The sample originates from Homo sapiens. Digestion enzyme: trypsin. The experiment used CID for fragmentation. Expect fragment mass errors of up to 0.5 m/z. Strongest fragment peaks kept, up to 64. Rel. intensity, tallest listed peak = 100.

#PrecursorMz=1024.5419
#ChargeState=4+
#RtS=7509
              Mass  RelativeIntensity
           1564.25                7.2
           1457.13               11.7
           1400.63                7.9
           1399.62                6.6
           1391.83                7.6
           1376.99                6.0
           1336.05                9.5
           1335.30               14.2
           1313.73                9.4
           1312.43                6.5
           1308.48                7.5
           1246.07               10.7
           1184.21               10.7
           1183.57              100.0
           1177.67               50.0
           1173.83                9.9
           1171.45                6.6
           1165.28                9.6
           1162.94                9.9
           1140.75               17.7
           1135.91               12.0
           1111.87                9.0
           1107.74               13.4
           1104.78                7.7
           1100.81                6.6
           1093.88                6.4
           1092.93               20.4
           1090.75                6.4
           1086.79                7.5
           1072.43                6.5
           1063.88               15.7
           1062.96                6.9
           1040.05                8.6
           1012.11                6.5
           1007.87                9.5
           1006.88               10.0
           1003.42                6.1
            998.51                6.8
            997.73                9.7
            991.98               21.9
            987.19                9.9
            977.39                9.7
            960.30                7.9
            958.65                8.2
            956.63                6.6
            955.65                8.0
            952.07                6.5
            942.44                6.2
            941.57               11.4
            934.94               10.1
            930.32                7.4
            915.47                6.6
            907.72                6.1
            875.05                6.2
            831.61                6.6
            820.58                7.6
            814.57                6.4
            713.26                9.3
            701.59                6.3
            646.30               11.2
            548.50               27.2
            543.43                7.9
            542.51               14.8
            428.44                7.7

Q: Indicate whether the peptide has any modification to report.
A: Yes, it carries a TMTpro tag on the N-terminus, a TMTpro tag on K17 and a TMTpro tag on K28.

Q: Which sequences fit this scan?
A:
#1 [TMTpro]-RIEEFLAQFQSLDAETK[TMTpro]EEEDASGSQPK[TMTpro] | near certain, 99%

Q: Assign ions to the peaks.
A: 548.50 (y2) | 646.30 (b8^2) | 814.57 (b4-H2O) | 820.58 (y5) | 941.57 (b13^2) | 958.65 (b19^3) | 977.39 (b14^2) | 1063.88 (b22^3 or y14-NH3^2) | 1092.93 (b23^3 or b6) | 1107.74 (y15^2) | 1111.87 (b24^3) | 1140.75 (b25^3) | 1165.28 (y16^2) | 1177.67 (b26-H2O^3 or b26-NH3^3) | 1183.57 (b26^3) | 1308.48 (b17^2)

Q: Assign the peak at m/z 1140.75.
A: The annotation at m/z 1140.75 is b25^3, which stands for the first 25 residues (RIEEFLAQFQSLDAETKEEEDASGS), charge 3+.

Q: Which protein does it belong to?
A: Isoform 2 of Origin recognition complex subunit 3 (ORC3, Q9UBD5-2), residues 493 to 520.

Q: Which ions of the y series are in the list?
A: y2, y5, y15 and y16.